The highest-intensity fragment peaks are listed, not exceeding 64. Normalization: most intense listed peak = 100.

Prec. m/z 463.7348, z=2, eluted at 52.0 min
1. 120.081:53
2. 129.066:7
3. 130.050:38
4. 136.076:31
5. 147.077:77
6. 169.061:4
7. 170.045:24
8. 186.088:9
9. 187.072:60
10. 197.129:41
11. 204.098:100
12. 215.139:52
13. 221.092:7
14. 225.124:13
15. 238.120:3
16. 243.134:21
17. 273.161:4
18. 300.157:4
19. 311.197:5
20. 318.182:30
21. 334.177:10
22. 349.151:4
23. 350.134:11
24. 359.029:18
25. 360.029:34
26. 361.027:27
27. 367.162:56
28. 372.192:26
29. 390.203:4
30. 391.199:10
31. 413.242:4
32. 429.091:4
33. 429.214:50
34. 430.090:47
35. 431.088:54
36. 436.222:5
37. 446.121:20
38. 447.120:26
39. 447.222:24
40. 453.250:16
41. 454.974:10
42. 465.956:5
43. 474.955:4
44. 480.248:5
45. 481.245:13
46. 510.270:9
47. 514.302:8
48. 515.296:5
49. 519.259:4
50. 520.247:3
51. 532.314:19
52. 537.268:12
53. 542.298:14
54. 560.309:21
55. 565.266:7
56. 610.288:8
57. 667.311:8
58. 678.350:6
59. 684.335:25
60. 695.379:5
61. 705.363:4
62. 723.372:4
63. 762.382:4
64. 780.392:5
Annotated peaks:
147.077,y1
204.098,y2
367.162,y3
480.248,y4
537.268,y5
684.335,y6
243.134,b2
390.203,b3
447.222,b4
560.309,b5
723.372,b6
780.392,b7
129.066,y1-18
130.050,y1-17
186.088,y2-18
187.072,y2-17
349.151,y3-18
350.134,y3-17
520.247,y5-17
667.311,y6-17
225.124,b2-18
372.192,b3-18
429.214,b4-18
542.298,b5-18
705.363,b6-18
762.382,b7-18
215.139,a2
532.314,a5
695.379,a6
221.092,int YG
318.182,int IFG
334.177,int GLY
391.199,int GLYG
481.245,int FGLY
120.081,Imm-F
136.076,Imm-Y
Possible peptides:
  EIFGLYGQ, near certain
Molecular formula: C44H63N9O13
Monoisotopic mass: 925.4545 Da
Error: +0.6 ppm
Share of listed intensity explained: 67%
Residues the ladder does not order: E1-I2

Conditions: The sample comes from Homo sapiens. For these spectra the fragmentation method was HCD.